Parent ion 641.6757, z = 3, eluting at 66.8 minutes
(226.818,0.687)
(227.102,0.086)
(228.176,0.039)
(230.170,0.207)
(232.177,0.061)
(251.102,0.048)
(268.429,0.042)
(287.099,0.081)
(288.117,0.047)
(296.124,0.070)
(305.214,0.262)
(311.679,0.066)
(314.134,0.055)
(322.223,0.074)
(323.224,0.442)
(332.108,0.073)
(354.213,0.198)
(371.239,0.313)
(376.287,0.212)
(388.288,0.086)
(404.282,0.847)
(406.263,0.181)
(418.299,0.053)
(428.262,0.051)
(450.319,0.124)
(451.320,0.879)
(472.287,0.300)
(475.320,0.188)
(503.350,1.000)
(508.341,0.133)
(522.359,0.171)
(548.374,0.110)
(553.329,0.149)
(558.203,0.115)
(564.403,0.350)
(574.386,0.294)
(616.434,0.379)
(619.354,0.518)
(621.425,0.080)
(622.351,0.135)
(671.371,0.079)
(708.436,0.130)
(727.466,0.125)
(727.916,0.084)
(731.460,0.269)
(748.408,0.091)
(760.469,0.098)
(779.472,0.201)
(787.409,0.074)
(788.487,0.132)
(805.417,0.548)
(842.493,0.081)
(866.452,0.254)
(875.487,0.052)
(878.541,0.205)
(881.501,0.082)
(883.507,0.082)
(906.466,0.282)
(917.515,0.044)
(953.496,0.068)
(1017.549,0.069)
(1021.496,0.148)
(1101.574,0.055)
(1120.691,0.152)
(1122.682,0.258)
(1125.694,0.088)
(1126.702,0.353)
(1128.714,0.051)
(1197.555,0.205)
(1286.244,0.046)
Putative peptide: [+304.2071]-VVIDGNDTGEFTPVR - 0.99
Modifications: a TMTpro tag on the N-terminus; Intensity explained: 42%; Backbone bonds with an ion: 11 of 14; Protein: Pkn protein (pkn, Q6MIK7); Measured neutral mass: 1922.005 Da
Fragment matches: 371.239 -> y3 +PVR, 472.287 -> y4 +T, 619.354 -> y5 +F, 805.417 -> y7 +GE, 906.466 -> y8 +T, 1021.496 -> y9 +D, 404.282 -> b1 +[+304.2071]-V, 503.350 -> b2 +V, 616.434 -> b3 +I, 731.460 -> b4 +D, 788.487 -> b5 +G, 1017.549 -> b7 +ND, 354.213 -> y3-NH3, 787.409 -> y7-H2O, 1101.574 -> b8-NH3, 376.287 -> a1, 287.099 -> internal DGN, 288.117 -> internal TGE, 305.214 -> cleaved tag

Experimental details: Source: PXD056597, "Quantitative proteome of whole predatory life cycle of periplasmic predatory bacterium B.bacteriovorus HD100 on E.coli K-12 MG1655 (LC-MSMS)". In terms of species, the sample is from Bdellovibrio bacteriovorus HD100. Sample conditions: strain: HD100 and K-12 MG1655; material: cell pellet; genotype: wild type; medium: Ca/HEPES buffer. The protease used was trypsin. Measurements were performed with Orbitrap Fusion Lumos as the instrument.